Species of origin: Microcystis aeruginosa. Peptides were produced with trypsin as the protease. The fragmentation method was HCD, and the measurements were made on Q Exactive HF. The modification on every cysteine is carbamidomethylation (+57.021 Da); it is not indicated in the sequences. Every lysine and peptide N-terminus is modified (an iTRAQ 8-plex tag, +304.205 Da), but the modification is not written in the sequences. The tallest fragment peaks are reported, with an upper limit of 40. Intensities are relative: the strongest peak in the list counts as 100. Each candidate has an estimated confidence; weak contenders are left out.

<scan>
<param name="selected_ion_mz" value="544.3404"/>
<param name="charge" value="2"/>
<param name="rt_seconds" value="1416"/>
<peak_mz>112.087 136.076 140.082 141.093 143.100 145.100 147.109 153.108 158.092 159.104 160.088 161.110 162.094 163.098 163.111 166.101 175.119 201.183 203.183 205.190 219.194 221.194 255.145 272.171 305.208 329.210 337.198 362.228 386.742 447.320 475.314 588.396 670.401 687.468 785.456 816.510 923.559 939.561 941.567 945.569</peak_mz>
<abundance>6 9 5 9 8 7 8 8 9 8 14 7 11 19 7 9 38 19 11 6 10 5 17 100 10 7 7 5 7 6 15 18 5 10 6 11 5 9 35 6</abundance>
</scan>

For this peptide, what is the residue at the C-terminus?
Arginine, written R.

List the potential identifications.
GLIVEPR, 0.99

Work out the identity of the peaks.
175.119 [y1]; 272.171 [y2]; 362.228 [b1]; 475.314 [b2]; 588.396 [b3]; 687.468 [b4]; 816.510 [b5]; 158.092 [y1-NH3]; 255.145 [y2-NH3]; 447.320 [a2]; 112.087 [imm R-NH3]

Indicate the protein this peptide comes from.
CP12 polypeptide (MAE_46050, B0JUH9), residues 35 to 41.